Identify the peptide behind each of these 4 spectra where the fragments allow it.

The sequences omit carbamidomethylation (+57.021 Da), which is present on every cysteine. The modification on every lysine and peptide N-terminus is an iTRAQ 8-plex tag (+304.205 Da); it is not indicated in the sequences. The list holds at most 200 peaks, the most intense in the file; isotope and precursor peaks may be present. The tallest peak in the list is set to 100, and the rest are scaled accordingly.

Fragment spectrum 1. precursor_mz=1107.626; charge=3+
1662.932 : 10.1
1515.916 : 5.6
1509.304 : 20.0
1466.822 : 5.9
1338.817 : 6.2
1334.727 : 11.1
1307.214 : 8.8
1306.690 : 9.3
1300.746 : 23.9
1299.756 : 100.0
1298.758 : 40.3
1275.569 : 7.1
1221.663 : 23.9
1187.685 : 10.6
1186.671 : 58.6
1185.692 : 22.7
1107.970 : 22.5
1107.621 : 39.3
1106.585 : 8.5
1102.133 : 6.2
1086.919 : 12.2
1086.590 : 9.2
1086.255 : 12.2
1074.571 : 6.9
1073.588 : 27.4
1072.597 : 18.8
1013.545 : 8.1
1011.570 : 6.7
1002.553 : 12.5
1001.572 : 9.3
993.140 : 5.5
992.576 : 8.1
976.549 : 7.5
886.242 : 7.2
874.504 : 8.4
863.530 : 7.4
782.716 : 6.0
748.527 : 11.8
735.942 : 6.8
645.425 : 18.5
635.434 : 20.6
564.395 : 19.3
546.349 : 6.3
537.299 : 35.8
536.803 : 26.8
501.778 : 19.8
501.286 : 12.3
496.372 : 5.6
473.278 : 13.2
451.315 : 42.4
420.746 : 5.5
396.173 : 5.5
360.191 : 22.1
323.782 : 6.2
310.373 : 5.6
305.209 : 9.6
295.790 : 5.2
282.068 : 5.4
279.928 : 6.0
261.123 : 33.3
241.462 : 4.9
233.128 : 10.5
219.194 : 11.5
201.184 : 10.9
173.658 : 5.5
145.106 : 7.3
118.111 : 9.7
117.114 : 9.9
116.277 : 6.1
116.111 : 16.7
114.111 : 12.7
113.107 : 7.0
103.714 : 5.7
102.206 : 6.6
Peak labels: 113.107 reporter; 114.111 reporter; 116.111 reporter; 117.114 reporter; 118.111 reporter; 233.128 int PY-CO; 261.123 int PY; 360.191 int PYV; 451.315 y1; 473.278 int IPYV; 546.349 b2; 564.395 y2; 635.434 y3; 645.425 b3; 748.527 y4; 874.504 b5; 992.576 y6; 1002.553 b6; 1011.570 y15++; 1073.588 b7; 1107.621 precursor+++; 1186.671 b8; 1221.663 y8; 1299.756 b9; 1334.727 y9; 1662.932 y12
Candidates, best first:
#1 LQVNN[+0.9840]QALIPYVLNTLNDEDLALK	45%
#2 LQVN[+0.9840]NQALIPYVLNTLNDEDLALK	45%
#3 LQVNNQ[+0.9840]ALIPYVLNTLNDEDLALK	5%
The doubt is over which residue is modified.

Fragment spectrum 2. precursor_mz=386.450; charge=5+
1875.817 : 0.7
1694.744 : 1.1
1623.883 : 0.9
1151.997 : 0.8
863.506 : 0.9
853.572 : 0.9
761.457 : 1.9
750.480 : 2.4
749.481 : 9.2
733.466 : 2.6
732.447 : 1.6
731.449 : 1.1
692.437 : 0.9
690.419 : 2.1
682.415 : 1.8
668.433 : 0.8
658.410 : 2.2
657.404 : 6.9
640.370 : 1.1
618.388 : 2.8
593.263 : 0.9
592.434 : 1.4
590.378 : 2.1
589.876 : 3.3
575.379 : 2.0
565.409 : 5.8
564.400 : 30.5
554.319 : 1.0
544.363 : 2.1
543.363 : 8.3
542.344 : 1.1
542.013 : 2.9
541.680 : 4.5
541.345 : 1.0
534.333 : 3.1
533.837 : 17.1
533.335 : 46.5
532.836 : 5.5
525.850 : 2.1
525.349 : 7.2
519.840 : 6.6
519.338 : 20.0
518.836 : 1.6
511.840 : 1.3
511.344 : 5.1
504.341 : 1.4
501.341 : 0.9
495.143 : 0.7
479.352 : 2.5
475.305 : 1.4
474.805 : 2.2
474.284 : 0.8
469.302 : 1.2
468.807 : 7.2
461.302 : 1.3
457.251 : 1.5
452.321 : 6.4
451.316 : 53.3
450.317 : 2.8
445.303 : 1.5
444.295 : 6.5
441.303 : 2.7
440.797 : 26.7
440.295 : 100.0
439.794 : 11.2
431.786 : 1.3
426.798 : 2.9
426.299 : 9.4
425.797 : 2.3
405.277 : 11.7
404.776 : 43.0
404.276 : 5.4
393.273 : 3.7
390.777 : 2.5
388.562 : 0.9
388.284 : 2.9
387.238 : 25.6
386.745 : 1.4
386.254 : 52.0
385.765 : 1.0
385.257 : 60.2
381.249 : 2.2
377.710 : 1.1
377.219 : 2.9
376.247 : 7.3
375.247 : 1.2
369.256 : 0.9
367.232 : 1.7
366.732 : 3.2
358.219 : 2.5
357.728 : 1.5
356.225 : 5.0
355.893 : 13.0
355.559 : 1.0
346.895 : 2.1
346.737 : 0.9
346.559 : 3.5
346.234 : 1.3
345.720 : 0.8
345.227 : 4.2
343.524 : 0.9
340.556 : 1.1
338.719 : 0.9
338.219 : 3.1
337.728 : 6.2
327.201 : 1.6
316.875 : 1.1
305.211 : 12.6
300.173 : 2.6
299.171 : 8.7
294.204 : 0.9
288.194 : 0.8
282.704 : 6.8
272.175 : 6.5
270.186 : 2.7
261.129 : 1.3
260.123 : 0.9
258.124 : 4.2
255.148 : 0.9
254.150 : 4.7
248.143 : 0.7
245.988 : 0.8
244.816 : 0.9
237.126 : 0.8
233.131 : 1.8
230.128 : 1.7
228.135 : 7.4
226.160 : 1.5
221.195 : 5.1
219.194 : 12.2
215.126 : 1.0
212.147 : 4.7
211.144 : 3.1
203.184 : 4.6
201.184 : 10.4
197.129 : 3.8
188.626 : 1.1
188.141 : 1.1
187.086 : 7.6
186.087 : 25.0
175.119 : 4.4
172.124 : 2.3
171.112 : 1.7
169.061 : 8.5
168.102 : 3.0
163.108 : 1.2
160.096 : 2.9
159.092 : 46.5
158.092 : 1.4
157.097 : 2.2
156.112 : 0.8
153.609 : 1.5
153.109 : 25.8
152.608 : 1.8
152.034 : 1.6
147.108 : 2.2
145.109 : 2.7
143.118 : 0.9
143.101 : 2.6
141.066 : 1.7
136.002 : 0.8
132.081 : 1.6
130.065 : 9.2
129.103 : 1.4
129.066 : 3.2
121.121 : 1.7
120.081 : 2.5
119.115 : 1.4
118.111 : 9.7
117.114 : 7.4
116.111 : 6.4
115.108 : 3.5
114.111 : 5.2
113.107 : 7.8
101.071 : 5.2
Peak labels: 101.071 Q immonium; 113.107 reporter; 114.111 reporter; 115.108 reporter; 116.111 reporter; 117.114 reporter; 118.111 reporter; 119.115 reporter; 121.121 reporter; 143.118 int IG-CO; 158.092 int GQ-CO; 159.092 W immonium; 160.096 W immonium isotope; 171.112 int IG; 186.087 int GQ; 226.160 y1++; 230.128 int AW-CO; 258.124 int AW; 282.704 y2++; 299.171 int IGQ; 300.173 int IGQ isotope; 305.211 whole tag; 338.219 y3-NH3++; 338.719 y3-NH3++ isotope; 366.732 y4-NH3++; 367.232 y4-NH3++ isotope; 375.247 y4++; 376.247 b1; 404.776 b2++; 405.277 b2++ isotope; 431.786 y5++; 440.295 b3++; 440.797 b3++ isotope; 441.303 b3++ 2nd isotope; 451.316 y1; 452.321 y1 isotope; 504.341 int KA; 533.335 b4++; 533.837 b4++ isotope; 564.400 y2; 589.876 b5++; 590.378 b5++ isotope; 618.388 b6++; 682.415 b7++; 690.419 int KAW; 732.447 y4-NH3; 749.481 y4; 750.480 y4 isotope
Candidates, best first:
#1 AKAWIGQLK at M+1	99%
Calculated mass: 1926.2183 Da
Bond coverage: 8 of 8

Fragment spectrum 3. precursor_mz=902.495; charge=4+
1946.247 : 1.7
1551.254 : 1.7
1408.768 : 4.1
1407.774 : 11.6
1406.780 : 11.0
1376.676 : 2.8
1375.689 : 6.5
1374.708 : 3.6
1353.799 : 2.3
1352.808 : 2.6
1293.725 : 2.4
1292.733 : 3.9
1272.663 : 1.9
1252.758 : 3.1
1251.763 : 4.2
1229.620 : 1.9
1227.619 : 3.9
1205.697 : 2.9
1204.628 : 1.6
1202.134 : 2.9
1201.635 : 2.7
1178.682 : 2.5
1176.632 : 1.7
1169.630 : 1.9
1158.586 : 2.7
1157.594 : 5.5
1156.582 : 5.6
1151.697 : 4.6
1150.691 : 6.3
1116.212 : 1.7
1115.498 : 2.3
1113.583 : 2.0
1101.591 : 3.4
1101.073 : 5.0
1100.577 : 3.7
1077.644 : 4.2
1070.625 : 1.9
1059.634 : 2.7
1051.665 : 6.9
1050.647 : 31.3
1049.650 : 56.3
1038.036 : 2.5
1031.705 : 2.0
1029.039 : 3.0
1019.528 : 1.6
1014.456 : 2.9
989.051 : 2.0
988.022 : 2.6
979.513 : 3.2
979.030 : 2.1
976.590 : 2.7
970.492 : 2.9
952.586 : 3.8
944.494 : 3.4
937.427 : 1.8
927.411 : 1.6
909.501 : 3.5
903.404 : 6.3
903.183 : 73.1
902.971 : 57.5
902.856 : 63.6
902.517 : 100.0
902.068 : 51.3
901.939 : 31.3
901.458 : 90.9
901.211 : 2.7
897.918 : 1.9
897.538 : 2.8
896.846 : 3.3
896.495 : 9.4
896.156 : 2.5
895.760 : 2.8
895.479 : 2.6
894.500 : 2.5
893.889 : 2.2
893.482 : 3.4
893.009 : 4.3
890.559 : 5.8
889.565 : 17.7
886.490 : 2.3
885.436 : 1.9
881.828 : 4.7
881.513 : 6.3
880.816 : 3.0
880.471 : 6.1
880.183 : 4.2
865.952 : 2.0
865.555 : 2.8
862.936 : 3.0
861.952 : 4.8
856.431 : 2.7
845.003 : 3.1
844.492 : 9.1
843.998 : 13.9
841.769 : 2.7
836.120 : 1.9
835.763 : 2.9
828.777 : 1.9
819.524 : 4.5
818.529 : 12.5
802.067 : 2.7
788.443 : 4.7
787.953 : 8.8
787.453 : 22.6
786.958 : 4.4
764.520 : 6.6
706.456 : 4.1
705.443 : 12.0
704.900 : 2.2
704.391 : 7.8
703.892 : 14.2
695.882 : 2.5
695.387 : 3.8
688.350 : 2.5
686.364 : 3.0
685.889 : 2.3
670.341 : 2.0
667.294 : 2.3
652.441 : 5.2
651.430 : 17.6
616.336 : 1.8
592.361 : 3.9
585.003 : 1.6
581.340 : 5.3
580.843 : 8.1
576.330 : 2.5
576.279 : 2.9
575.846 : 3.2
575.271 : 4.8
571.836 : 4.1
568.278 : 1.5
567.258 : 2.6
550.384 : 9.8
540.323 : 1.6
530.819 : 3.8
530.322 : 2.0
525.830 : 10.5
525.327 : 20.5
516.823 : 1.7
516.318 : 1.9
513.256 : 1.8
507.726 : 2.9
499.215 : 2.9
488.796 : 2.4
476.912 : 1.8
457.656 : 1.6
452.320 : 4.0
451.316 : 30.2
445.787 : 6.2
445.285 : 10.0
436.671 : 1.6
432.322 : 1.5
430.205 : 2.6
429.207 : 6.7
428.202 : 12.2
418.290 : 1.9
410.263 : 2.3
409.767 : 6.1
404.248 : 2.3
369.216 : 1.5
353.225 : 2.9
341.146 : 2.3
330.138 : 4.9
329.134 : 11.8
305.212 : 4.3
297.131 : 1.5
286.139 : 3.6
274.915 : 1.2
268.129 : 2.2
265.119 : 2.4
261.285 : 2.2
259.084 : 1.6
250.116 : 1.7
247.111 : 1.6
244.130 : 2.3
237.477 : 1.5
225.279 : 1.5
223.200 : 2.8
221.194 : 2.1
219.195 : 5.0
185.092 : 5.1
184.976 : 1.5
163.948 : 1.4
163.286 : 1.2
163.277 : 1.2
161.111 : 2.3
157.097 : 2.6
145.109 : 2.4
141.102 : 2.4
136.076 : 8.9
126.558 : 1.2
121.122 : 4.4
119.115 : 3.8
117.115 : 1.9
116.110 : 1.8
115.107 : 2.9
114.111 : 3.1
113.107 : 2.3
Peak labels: 113.107 reporter; 114.111 reporter; 115.107 reporter; 116.110 reporter; 117.115 reporter; 119.115 reporter; 121.122 reporter; 136.076 Y immonium; 157.097 int PS-CO; 185.092 int PS; 265.119 int YT; 268.129 int TPS-H2O; 286.139 int TPS; 305.212 whole tag; 330.138 int TNN; 341.146 int PQD; 451.316 y1; 452.320 y1 isotope; 499.215 int PQDAS; 516.318 y7-H2O++; 516.823 y7-H2O++ isotope; 525.327 y7++; 525.830 y7++ isotope; 550.384 y2; 575.846 y8++; 592.361 b3; 651.430 y3; 705.443 b4; 764.520 y4; 818.529 b5; 865.555 y5; 886.490 y14-NH3++; 889.565 b6; 952.586 y6; 976.590 b7; 979.030 y16-H2O++; 979.513 y16-NH3++; 988.022 y16++; 1049.650 y7; 1050.647 y7 isotope; 1059.634 b8-H2O; 1077.644 b8; 1100.577 y18++; 1101.073 y18++ isotope; 1150.691 y8; 1151.697 y8 isotope; 1178.682 b9; 1251.763 y9; 1252.758 y9 isotope; 1292.733 b10; 1352.808 y10; 1406.780 b11; 1407.774 b11 isotope; 1408.768 b11 2nd isotope
Candidates, best first:
#1 SSLLLASTTNNPQDASSVYTTTPSTLTVK at M+1	98%
Calculated mass: 3604.9297 Da
Bond coverage: 20 of 28

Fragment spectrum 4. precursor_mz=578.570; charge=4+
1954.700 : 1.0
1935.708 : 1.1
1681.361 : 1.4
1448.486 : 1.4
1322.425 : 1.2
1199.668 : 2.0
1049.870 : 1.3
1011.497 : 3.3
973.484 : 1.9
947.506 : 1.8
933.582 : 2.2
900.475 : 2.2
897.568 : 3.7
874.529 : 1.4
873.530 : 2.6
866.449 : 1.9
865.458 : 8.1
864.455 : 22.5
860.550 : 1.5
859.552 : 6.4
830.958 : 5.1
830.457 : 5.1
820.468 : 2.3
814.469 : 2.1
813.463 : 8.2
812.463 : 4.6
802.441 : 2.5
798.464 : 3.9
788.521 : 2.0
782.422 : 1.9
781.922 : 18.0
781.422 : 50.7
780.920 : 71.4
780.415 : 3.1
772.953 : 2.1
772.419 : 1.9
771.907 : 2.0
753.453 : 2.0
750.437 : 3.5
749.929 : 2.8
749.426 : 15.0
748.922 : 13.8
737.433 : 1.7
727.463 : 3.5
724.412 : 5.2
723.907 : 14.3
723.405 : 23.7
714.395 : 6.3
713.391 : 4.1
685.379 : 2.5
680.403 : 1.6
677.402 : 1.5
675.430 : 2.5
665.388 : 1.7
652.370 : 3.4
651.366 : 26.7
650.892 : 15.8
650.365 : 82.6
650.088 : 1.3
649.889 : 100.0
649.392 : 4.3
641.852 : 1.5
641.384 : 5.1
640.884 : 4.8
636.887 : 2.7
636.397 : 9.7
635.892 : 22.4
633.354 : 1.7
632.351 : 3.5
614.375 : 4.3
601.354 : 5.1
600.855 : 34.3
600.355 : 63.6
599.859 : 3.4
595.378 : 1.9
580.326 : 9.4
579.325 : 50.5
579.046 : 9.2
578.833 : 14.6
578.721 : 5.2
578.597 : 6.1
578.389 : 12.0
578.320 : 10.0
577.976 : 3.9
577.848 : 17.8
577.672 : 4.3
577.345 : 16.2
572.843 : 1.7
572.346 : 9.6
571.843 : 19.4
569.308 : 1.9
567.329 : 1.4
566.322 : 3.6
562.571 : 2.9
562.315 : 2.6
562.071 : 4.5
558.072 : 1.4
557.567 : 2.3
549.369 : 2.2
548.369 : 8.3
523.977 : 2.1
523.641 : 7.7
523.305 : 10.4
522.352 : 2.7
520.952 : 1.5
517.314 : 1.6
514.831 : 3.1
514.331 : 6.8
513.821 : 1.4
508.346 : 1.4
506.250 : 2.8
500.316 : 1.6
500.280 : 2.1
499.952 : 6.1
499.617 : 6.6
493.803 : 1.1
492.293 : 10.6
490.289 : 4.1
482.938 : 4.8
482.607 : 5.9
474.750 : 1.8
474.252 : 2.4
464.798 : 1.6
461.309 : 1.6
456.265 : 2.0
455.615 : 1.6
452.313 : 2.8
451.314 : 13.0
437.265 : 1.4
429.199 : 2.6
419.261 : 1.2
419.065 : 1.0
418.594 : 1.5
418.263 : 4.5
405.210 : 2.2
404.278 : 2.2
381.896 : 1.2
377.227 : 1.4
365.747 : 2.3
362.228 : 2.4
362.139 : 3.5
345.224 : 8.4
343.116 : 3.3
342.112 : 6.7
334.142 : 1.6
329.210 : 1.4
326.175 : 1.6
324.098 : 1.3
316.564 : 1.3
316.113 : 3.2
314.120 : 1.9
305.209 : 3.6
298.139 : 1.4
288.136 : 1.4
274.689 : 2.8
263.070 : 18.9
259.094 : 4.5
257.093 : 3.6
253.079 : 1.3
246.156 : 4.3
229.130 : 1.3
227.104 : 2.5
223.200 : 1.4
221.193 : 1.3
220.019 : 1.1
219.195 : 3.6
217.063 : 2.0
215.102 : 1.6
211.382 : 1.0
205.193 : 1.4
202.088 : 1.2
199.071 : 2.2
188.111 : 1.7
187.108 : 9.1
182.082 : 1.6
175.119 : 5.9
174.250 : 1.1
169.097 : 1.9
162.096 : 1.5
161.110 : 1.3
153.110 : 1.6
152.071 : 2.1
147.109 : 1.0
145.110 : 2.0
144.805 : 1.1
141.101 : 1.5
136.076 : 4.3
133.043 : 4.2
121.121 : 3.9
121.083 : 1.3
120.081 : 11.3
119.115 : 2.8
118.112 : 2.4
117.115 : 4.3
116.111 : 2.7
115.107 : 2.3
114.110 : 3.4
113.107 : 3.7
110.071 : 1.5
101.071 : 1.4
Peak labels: 113.107 reporter; 114.110 reporter; 115.107 reporter; 116.111 reporter; 117.115 reporter; 118.112 reporter; 119.115 reporter; 121.121 reporter; 175.119 y1; 187.108 int VD-CO; 188.111 int VD-CO isotope; 215.102 int VD; 229.130 y2-NH3; 246.156 y2; 263.070 int M[+15.9949]D; 345.224 y3; 362.139 int VM[+15.9949]D; 365.747 b4++; 405.210 int VASF; 464.798 b6++; 474.252 y9-CH4SO++; 474.750 y9-CH4SO++ isotope; 492.293 y4; 506.250 y9++; 514.331 b7++; 514.831 b7++ isotope; 562.071 precursor-CH4SO++++; 571.843 b8++; 572.346 b8++ isotope; 572.843 b8++ 2nd isotope; 600.355 b9++; 600.855 b9++ isotope; 601.354 b9++ 2nd isotope; 632.351 y6-H2O; 633.354 y6-H2O isotope; 640.884 b10-H2O++; 641.384 b10-H2O++ isotope; 649.889 b10++; 650.365 y6; 651.366 y6 isotope; 652.370 y6 2nd isotope; 714.395 b11-H2O++; 723.405 b11++; 723.907 b11++ isotope; 724.412 b11++ 2nd isotope; 749.426 y7; 771.907 b12-H2O++; 780.920 b12++; 781.422 b12++ isotope; 781.922 b12++ 2nd isotope; 782.422 b12++ 3rd isotope; 830.457 b13++; 830.958 b13++ isotope; 864.455 y8; 865.458 y8 isotope; 900.475 b15-H2O++; 1011.497 y9
Candidates, best first:
#1 GVIRPTVDGVM[+15.9949]DVASFVAR at M+2	99%
Calculated mass: 2308.2516 Da
Bond coverage: 13 of 18

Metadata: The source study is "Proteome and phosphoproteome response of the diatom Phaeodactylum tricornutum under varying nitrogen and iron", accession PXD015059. The sample was taken from Phaeodactylum tricornutum. Protease: trypsin. Measured on LTQ Orbitrap Velos.